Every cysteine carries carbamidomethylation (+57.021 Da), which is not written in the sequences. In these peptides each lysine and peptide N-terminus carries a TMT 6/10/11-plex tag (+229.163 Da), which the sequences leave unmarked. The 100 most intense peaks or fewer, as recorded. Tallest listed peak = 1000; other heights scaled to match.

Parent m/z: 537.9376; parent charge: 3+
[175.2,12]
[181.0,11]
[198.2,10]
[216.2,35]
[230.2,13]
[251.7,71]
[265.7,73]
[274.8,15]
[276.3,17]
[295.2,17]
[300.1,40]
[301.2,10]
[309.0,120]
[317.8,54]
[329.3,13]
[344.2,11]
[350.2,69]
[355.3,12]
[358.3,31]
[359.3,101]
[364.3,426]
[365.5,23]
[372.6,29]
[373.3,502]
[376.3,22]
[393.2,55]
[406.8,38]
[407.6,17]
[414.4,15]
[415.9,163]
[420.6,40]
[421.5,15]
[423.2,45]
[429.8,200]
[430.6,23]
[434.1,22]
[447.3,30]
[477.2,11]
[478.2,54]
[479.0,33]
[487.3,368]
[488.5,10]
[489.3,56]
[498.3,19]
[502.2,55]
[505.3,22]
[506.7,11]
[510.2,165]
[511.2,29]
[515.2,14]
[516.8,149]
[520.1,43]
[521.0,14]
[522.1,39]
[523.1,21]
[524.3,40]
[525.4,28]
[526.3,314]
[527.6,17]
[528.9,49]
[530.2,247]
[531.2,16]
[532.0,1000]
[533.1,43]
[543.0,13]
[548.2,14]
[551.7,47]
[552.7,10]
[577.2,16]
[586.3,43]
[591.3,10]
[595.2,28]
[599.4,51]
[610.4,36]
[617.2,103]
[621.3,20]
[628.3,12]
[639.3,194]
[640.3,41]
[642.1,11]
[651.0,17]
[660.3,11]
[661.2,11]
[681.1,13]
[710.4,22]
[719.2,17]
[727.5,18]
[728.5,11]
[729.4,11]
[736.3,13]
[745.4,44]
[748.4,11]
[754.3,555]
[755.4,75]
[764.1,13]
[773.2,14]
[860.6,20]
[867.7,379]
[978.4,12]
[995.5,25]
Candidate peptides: {"YHSQIDESFTR": "very strong, 99%"}
PTMs: only the fixed ones; Formula: C68[13C]4H107N18[15N]O23; Calculated monoisotopic mass: 1610.7892 Da; Precursor mass error: +1.1 ppm; Cleavages seen: 8 of 10; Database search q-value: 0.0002; Residues the ladder does not order: F9-R11
Assignments:
* 309.0 = b3²⁺
* 373.3 = b4²⁺
* 393.2 = b1
* 423.2 = y3
* 429.8 = b5²⁺
* 434.1 = y7²⁺
* 487.3 = b6²⁺
* 502.2 = a2
* 510.2 = y4
* 511.2 = y4 13C
* 530.2 = b2
* 531.2 = b2 13C
* 532.0 = precursor-H2O³⁺
* 551.7 = b7²⁺
* 599.4 = b3-H2O
* 610.4 = y10²⁺
* 617.2 = b3
* 639.3 = y5
* 640.3 = y5 13C
* 745.4 = b4
* 754.3 = y6
* 755.4 = y6 13C
* 995.5 = y8

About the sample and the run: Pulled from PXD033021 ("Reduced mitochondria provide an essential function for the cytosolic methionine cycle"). The sample is from Paratrimastix pyriformis. Digestion was done with trypsin. Mass spectrometer Orbitrap Fusion, fragmentation CID. Fragment m/z values are accurate only to about 0.5.